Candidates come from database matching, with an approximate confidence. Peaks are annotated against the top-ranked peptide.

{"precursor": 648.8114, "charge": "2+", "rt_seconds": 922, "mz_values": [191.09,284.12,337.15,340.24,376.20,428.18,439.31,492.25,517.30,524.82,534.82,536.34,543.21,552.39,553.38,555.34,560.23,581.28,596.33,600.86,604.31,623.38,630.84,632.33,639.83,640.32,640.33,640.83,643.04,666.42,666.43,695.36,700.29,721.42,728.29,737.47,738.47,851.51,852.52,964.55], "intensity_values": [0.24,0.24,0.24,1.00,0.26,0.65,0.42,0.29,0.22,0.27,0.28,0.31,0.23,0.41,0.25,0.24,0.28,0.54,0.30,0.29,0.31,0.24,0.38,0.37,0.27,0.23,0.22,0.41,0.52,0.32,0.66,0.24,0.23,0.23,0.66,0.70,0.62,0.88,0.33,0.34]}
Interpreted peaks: 340.24 is y3 +HAI, 439.31 is y4 +V, 552.39 is y5 +L, 666.43 is y6 +N, 737.47 is y7 +A, 851.51 is y8 +N, 560.23 is b5, 524.82 is y10-H2O^2+, 428.18 is b4-H2O, 543.21 is b5-NH3, 728.29 is b7-NH3, 639.83 is precursor-H2O^2+, 852.52 is y8 iso1
Sequence: DDSQNANLVHAI, confident, 99%
PTMs: none; Chemical formula: C53H85N17O21; Monoisotopic mass: 1295.6106 Da; Mass error: -1.8 ppm; Backbone bonds with an ion: 6 of 11; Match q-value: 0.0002; Protein match: Nucleus-vacuole junction protein 2 (NVJ2, Q06833); Organism: Saccharomyces cerevisiae; Measured neutral mass: 1295.608 Da; Peptide ends: one end was not made by the enzyme

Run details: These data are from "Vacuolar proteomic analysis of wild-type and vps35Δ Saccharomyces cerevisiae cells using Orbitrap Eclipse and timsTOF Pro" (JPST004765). Species: Saccharomyces cerevisiae. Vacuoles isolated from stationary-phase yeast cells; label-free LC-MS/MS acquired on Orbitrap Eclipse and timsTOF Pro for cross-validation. Conditions of this sample: strain: BY4741; material: isolated vacuoles; genotype: wild type; time: stationary phase. The proteins had been digested by trypsin. Expect fragment mass errors of up to 0.5 m/z.